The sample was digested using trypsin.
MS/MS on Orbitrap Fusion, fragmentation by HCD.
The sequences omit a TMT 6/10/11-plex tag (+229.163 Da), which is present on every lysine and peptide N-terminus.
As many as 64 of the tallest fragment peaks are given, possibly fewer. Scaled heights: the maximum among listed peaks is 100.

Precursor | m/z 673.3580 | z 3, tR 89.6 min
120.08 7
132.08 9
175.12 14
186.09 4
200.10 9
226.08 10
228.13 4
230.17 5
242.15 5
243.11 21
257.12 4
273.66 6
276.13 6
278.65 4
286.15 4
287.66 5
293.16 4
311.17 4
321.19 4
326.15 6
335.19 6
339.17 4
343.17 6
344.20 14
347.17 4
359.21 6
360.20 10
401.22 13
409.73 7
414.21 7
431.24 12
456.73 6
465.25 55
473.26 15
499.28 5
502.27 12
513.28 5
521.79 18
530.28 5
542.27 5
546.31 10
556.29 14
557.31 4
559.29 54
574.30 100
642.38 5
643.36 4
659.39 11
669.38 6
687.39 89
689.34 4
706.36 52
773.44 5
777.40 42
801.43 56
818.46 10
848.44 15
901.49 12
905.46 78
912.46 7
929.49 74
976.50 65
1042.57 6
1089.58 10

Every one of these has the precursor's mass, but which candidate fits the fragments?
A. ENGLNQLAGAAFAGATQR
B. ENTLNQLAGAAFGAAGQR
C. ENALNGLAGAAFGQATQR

B, i.e. ENTLNQLAGAAFGAAGQR.

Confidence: 0.99
Fragment matches:
574.30  b3
687.39  b4
905.46  y10
929.49  b6
976.50  y11
801.43  b5
559.29  y6
706.36  y7
777.40  y8
243.11  int. NQ
473.26  b2
848.44  y9
175.12  y1
556.29  b3-H2O
431.24  y4
502.27  y5
901.49  a6
659.39  a4
1089.58  y12
360.20  y3
546.31  a3
200.10  int. AGA
912.46  b6-NH3
120.08  imm(F)
414.21  y4-NH3
669.38  b4-H2O
1042.57  b7
276.13  int. AFG
359.21  b1
343.17  y3-NH3
542.27  y6-NH3
242.15  int. QL
773.44  a5
230.17  cleaved tag
347.17  int. GAAF
228.13  int. LN
286.15  y2-NH3
257.12  int. AGQ
689.34  y7-NH3
186.09  int. GQ